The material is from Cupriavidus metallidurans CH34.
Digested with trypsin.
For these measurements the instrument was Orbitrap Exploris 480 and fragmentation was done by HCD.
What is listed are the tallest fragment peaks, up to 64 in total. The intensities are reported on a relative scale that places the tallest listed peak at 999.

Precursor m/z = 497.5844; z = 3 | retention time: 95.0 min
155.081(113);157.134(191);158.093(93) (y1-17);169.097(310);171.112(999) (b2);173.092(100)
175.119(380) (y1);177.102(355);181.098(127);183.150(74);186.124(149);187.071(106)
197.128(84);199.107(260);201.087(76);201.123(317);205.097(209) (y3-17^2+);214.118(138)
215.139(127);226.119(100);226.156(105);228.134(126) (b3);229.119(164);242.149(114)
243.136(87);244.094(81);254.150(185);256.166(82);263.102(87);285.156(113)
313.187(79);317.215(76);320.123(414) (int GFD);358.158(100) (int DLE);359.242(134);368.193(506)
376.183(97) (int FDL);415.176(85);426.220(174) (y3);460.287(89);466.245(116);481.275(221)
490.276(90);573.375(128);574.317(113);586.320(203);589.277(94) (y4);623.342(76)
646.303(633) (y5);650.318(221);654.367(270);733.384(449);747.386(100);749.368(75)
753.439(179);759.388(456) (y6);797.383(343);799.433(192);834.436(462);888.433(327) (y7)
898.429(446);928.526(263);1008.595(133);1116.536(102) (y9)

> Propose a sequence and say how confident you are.
GLGFDLEIGYHNR
Confidence in the match: confident, 99%
Other contenders: nothing close

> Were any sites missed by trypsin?
No, none.

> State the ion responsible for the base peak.
m/z 171.112, ion b2, the first 2 residues (GL), charge 1+.